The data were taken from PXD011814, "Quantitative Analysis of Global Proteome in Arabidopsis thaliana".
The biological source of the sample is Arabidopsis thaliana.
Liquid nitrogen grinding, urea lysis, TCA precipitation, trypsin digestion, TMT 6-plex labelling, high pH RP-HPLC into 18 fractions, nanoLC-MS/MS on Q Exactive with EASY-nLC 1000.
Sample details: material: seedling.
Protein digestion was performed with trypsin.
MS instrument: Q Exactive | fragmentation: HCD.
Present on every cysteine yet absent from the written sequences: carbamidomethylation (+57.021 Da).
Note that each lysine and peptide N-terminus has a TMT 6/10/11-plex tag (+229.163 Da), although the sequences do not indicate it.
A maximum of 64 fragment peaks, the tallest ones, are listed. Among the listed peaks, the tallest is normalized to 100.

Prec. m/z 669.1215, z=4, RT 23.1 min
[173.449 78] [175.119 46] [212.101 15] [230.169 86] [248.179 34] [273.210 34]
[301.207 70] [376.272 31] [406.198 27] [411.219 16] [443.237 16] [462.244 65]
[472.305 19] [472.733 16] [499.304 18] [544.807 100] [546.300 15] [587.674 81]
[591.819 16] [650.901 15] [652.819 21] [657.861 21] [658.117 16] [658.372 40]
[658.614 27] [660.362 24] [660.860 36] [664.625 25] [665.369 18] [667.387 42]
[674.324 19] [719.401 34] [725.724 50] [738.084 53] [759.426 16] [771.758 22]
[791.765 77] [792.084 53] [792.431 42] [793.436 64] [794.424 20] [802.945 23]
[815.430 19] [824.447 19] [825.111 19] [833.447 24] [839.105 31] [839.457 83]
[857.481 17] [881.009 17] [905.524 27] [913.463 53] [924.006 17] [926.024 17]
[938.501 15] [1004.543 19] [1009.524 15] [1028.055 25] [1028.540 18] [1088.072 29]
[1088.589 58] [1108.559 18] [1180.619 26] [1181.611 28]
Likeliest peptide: APTPAMDSLKDGKPDTWR, very strong
PTMs: only the fixed ones
Calculated monoisotopic mass: 2672.4565 Da
Precursor mass error: +0.2 ppm
Matched intensity: 47%
Bond coverage: 9 of 17
Measured neutral mass: 2672.457 Da
Stretches of unproven order: P2-T3, P4-A5, M6-D7, S8-D11, G12-K13, P14-D15
Ions assigned: y_7++ at 544.81, whole tag at 230.17, y_11+++ at 587.67, y_17+++ at 791.77, b_1+ at 301.21, y_3+ at 462.24, b_11++ at 793.44, y_7+ at 1088.59, b_15+++ at 738.08, b_7+ at 913.46, y_15+++ at 725.72, y_1+ at 175.12, b_5+ at 667.39, a_1+ at 273.21, y_15++ at 1088.07, p-H2O++++ at 664.63, b_16+++ at 771.76, y_5+ at 674.32, b_3+ at 499.30, y_11++ at 881.01